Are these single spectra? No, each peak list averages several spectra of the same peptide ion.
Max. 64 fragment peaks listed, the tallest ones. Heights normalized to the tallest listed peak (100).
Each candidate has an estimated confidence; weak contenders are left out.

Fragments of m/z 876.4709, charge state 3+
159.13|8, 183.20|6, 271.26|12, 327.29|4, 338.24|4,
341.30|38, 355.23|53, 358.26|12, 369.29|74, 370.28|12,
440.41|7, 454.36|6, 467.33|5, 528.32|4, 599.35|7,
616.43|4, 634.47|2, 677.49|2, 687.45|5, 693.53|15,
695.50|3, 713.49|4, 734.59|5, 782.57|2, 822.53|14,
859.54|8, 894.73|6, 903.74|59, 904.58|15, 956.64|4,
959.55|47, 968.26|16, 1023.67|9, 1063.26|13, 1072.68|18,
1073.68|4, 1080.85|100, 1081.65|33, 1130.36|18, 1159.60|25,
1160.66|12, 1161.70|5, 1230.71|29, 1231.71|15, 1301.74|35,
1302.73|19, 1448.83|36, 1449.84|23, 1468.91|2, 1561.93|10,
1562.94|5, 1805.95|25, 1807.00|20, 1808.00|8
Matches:
1. VVAVVPQEPFLFAASIHENIAYGR (confidence 99%)
Mods: none
Elemental formula: C123H187N31O33
Theoretical neutral mass: 2626.3908 Da
Backbone bonds with an ion: 10 of 23
Explained peaks:
159.13|8 = unassigned, 183.20|6 = unassigned, 271.26|12 = unassigned, 327.29|4 = unassigned, 338.24|4 = unassigned,
341.30|38 = a(4), 355.23|53 = unassigned, 358.26|12 = unassigned, 369.29|74 = b(4), 370.28|12 = b(4) isotope,
440.41|7 = a(5), 454.36|6 = unassigned, 467.33|5 = unassigned, 528.32|4 = unassigned, 599.35|7 = unassigned,
616.43|4 = unassigned, 634.47|2 = unassigned, 677.49|2 = unassigned, 687.45|5 = unassigned, 693.53|15 = b(7) or y(6),
695.50|3 = unassigned, 713.49|4 = unassigned, 734.59|5 = unassigned, 782.57|2 = unassigned, 822.53|14 = y(7) or b(8),
859.54|8 = unassigned, 894.73|6 = unassigned, 903.74|59 = y(16) 2+ or b(17) 2+, 904.58|15 = unassigned, 956.64|4 = unassigned,
959.55|47 = y(8), 968.26|16 = y(17) 2+ or b(18) 2+, 1023.67|9 = unassigned, 1063.26|13 = unassigned, 1072.68|18 = y(9),
1073.68|4 = y(9) isotope, 1080.85|100 = y(19) 2+, 1081.65|33 = unassigned, 1130.36|18 = y(20) 2+, 1159.60|25 = y(10),
1160.66|12 = y(10) isotope, 1161.70|5 = unassigned, 1230.71|29 = y(11), 1231.71|15 = y(11) isotope, 1301.74|35 = y(12),
1302.73|19 = y(12) isotope, 1448.83|36 = y(13), 1449.84|23 = y(13) isotope, 1468.91|2 = b(14), 1561.93|10 = y(14),
1562.94|5 = y(14) isotope, 1805.95|25 = y(16), 1807.00|20 = y(16) isotope, 1808.00|8 = unassigned

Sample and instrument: Taxon: Zea mays. Method used for fragmentation: HCD. Fragments were measured at unit resolution, so match them within 0.5 m/z.